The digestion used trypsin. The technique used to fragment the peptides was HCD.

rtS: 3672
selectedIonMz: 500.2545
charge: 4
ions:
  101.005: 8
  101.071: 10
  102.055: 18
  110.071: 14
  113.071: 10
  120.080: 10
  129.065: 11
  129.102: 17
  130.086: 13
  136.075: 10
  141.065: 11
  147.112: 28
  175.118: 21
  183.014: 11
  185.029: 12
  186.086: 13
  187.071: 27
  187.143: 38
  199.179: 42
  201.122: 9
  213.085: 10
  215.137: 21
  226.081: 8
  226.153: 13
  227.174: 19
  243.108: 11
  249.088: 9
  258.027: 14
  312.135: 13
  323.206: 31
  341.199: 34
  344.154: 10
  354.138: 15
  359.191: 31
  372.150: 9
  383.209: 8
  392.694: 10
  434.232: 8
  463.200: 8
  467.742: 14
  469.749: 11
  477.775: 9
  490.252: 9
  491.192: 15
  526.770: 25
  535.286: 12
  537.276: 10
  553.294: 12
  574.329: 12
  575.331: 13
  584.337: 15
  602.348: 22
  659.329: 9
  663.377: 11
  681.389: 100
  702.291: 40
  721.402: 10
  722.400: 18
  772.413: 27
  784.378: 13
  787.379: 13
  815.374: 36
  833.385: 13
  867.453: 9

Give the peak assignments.
147.112 (y1 +K); 359.191 (y3 +PD); 584.337 (y5 +PK); 681.389 (y6 +P); 341.199 (y6²⁺); 867.453 (y8 +GE); 434.232 (y8²⁺); 469.749 (y9²⁺ +A); 526.770 (y11²⁺ +GG); 372.150 (b3 +ENQ); 833.385 (b7); 129.102 (y1-H2O); 130.086 (y1-NH3); 663.377 (y6-H2O); 226.081 (b2-H2O); 354.138 (b3-H2O); 491.192 (b4-H2O); 702.291 (b6-H2O); 815.374 (b7-H2O); 102.055 (a1); 344.154 (a3); 129.065 (int. GA); 186.086 (int. GGA); 187.071 (int. GE); 199.179 (int. LL-CO); 213.085 (int. PD); 226.153 (int. PK); 227.174 (int. LL); 243.108 (int. NQ); 323.206 (int. PPK); 535.286 (int. PPKPD); 101.071 (immonium Q); 110.071 (immonium H)

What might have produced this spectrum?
{"ENQHPNLLGGAGEPPKPDK": "99%"}